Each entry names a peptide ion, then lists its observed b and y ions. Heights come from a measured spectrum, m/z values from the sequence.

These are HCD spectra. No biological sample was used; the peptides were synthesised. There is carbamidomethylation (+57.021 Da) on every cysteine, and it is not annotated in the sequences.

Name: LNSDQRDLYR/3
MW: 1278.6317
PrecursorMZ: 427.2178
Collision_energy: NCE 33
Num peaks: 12
175.1190 21 y1
228.1343 8 b2
315.1663 1 b3
338.1823 4 y2
361.7008 2 y5(2+)
425.7301 79 y6(2+)
451.2664 15 y3
483.2436 7 y7(2+)
526.7596 51 y8(2+)
566.2933 8 y4
583.7811 100 y9(2+)
829.3799 2 b7

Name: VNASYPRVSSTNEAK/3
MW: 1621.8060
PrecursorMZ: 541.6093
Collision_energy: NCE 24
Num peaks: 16
147.1128 2 y1
214.1186 22 b2
218.1499 4 y2
285.1557 6 b3
372.1878 1 b4
496.2620 1 y9(2+)
535.2511 2 b5
544.7884 25 y10(2+)
626.3200 30 y11(2+)
632.3038 1 b6
649.3151 2 y6
669.8361 39 y12(2+)
703.3389 1 b13(2+)
705.3546 100 y13(2+)
736.3472 1 y7
762.3761 65 y14(2+)

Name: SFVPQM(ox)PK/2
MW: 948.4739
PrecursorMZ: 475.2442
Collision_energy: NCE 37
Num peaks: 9
147.1128 11 y1
235.1077 100 b2
244.1656 22 y2
308.6598 32 y5(2+)
334.1761 1 b3
391.2010 24 y3
519.2595 12 y4
616.3123 87 y5
715.3807 13 y6

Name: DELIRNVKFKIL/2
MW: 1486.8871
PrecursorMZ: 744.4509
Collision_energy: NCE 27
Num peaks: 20
132.1019 1 y1
245.0768 4 b2
245.1860 3 y2
358.1609 4 b3
373.2809 10 y3
471.2449 1 b4
520.3494 5 y4
558.3140 10 b9(2+)
565.8740 1 y9(2+)
622.3615 62 b10(2+)
627.3461 2 b5
648.4443 2 y5
678.9036 100 b11(2+)
686.9374 10 y11(2+)
741.3890 2 b6
840.4574 10 b7
968.5524 14 b8
1017.6567 1 y8
1115.6207 9 b9
1243.7157 1 b10

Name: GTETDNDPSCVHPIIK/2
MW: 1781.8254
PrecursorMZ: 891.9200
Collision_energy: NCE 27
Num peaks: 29
147.1128 6 y1
159.0764 5 b2
260.1969 10 y2
288.1190 2 b3
373.2809 2 y3
389.1667 7 b4
470.3337 54 y4
504.1936 5 b5
525.7919 10 y9(2+)
607.3926 16 y5
618.2366 4 b6
640.3268 5 y11(2+)
697.8403 8 y12(2+)
706.4610 3 y6
733.2635 20 b7
748.3641 22 y13(2+)
812.8854 8 y14(2+)
818.8672 5 b15(2+)
866.4917 2 y7
953.5237 5 y8
1050.5764 100 y9
1165.6034 17 y10
1176.4474 5 b11
1279.6464 15 y11
1313.5062 26 b12
1394.6732 14 y12
1495.7209 6 y13
1523.6431 4 b14
1636.7272 2 b15

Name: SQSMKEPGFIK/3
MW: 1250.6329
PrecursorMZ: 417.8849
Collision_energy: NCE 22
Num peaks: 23
147.1128 4 y1
216.0979 22 b2
260.1969 2 y2
281.1734 12 y5(2+)
281.6363 1 b5(2+)
303.1299 2 b3
346.1576 5 b6(2+)
394.6840 1 b7(2+)
407.2653 1 y3
409.7422 8 y7(2+)
434.1704 1 b4
464.2867 4 y4
475.2624 7 y8(2+)
496.7289 1 b9(2+)
518.7784 100 y9(2+)
553.2710 1 b10(2+)
561.3395 21 y5
562.2654 1 b5
582.8077 4 y10(2+)
690.3821 4 y6
691.3079 4 b6
818.4771 4 y7
992.4506 1 b9

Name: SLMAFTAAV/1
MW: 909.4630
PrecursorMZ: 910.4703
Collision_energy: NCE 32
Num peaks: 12
118.0863 2 y1
189.1234 13 y2
201.1234 46 b2
260.1605 7 y3
332.1638 100 b3
361.2082 6 y4
403.2010 79 b4
508.2766 5 y5
550.2694 15 b5
651.3171 12 b6
722.3542 8 b7
793.3913 5 b8

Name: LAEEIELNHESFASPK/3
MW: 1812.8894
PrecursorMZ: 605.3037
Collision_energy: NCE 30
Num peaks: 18
147.1128 36 y1
185.1284 72 b2
244.1656 66 y2
331.1976 10 y3
451.7220 12 y8(2+)
508.7434 11 y9(2+)
565.2855 26 y10(2+)
629.8068 21 y11(2+)
636.3351 17 y6
685.3403 12 b6
686.3488 36 y12(2+)
742.3568 28 b13(2+)
750.8701 37 y13(2+)
765.3777 24 y7
815.3914 100 y14(2+)
850.9099 67 y15(2+)
912.4673 19 b8
1016.4796 18 y9

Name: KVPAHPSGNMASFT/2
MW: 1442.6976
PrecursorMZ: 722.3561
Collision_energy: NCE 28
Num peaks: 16
120.0655 39 y1
228.1707 41 b2
267.1339 71 y2
354.1660 10 y3
444.7379 10 b9(2+)
510.2582 13 b10(2+)
533.3195 50 b5
545.7767 42 b11(2+)
589.2928 100 b12(2+)
662.8270 65 b13(2+)
888.4686 12 b9
911.3928 65 y9
1019.5091 25 b10
1090.5463 51 b11
1177.5782 51 b12
1216.5415 64 y12

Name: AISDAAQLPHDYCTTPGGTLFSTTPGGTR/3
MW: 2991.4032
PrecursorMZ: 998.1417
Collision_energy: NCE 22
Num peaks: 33
185.1284 6 b2
272.1605 3 b3
387.1874 3 b4
458.2245 5 b5
487.2623 31 y5
588.3100 12 y6
641.8068 2 b12(2+)
657.3203 10 b7
674.8464 100 y14(2+)
689.3577 12 y7
721.8221 5 b13(2+)
725.3702 11 y15(2+)
770.4043 14 b8
772.3459 6 b14(2+)
776.3897 26 y8
822.8698 10 b15(2+)
923.4581 39 y9
928.4176 4 b18(2+)
937.4411 7 y18(2+)
978.9415 8 b19(2+)
1035.4835 9 b20(2+)
1036.5422 14 y10
1109.0177 5 b21(2+)
1112.0104 14 y21(2+)
1168.5524 7 y22(2+)
1232.5817 15 y23(2+)
1251.6328 4 y13
1253.5814 3 b24(2+)
1268.1002 4 y24(2+)
1282.6062 4 b12
1348.6855 46 y14
1543.6846 3 b14
1644.7323 15 b15

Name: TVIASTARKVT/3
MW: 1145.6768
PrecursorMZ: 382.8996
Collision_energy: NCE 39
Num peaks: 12
120.0655 22 y1
201.1234 39 b2
219.1339 4 y2
338.2110 6 y6(2+)
347.2289 10 y3
381.7271 15 y7(2+)
417.2456 9 y8(2+)
503.3300 8 y4
574.3671 28 y5
675.4148 37 y6
762.4468 100 y7
833.4839 95 y8

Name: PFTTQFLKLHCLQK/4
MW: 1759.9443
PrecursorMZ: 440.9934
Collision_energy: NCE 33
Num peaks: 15
147.1128 100 y1
229.1199 20 y5(3+)
245.1284 51 b2
275.1714 17 y2
346.1761 28 b3
447.2238 25 b4
463.7657 40 y7(2+)
520.3077 37 y8(2+)
548.2861 60 y4
593.8419 55 y9(2+)
657.8712 24 y10(2+)
685.3450 48 y5
708.3950 44 y11(2+)
798.4291 53 y6
926.5240 27 y7

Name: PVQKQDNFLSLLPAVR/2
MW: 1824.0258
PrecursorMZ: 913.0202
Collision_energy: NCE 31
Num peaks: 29
175.1190 22 y1
197.1284 25 b2
274.1874 4 y2
325.1870 43 b3
345.2245 4 y3
442.2773 100 y4
453.2820 14 b4
555.3613 29 y5
581.3406 11 b5
668.4454 14 y6
696.3675 10 b6
750.9303 19 y13(2+)
755.4774 47 y7
810.4105 4 b7
814.9596 13 y14(2+)
864.4938 7 y15(2+)
868.5615 34 y8
957.4789 5 b8
1015.6299 23 y9
1070.5629 5 b9
1129.6729 34 y10
1157.5950 3 b10
1244.6997 46 y11
1270.6790 4 b11
1372.7583 62 y12
1383.7631 10 b12
1500.8533 27 y13
1628.9119 6 y14
1650.9214 1 b15